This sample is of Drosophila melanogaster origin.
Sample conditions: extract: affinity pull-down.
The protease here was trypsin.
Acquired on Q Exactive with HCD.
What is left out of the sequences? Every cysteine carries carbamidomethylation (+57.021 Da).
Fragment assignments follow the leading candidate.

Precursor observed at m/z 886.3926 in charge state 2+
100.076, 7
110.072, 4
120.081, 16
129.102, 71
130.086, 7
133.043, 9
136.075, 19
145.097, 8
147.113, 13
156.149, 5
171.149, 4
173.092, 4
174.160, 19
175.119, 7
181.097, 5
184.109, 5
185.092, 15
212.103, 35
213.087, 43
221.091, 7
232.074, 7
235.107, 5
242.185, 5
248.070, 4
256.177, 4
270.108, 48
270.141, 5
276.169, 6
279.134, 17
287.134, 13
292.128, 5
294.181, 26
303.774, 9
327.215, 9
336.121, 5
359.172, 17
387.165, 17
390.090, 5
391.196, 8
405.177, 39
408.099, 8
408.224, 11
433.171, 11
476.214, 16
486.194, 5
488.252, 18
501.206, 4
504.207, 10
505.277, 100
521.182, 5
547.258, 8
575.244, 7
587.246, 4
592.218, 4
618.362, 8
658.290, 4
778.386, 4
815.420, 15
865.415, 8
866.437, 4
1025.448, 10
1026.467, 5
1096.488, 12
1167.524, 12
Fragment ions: 147.113 is y1 +K, 294.181 is y2 +F, 408.224 is y3 +N, 505.277 is y4 +P, 618.362 is y5 +L, 778.386 is y6 +C, 865.415 is y7 +S, 1025.448 is y8 +C, 1096.488 is y9 +A, 1167.524 is y10 +A, 173.092 is b2 +AT, 270.141 is b3 +P, 129.102 is y1-H2O, 130.086 is y1-NH3, 276.169 is y2-H2O, 391.196 is y3-NH3, 488.252 is y4-NH3, 587.246 is b6-H2O, 658.290 is b7-H2O, 145.097 is a2, 270.108 is internal-PDG, 292.128 is internal-GYA, 336.121 is internal-DGY, 359.172 is internal-PNF, 390.090 is internal-CSC-H2O, 408.099 is internal-CSC, 433.171 is internal-PDGY, 504.207 is internal-PDGYA, 521.182 is internal-CSCL, 575.244 is internal-PDGYAA, 120.081 is F immonium, 133.043 is C(cam) immonium, 136.075 is Y immonium
Top hit: ATPDGYAACSCLPNFK, near certain
Modifications: only the fixed ones | Elemental formula: C76H114N20O25S2 | Monoisotopic mass: 1770.7705 Da | Precursor error: +0.1 ppm | Share of listed intensity explained: 59% | Bonds covered: 12 of 15 | Source protein: Dumpy, isoform Q (dpy, M9PB30) | Protein's organism: Drosophila melanogaster | Observed mass: 1770.771 Da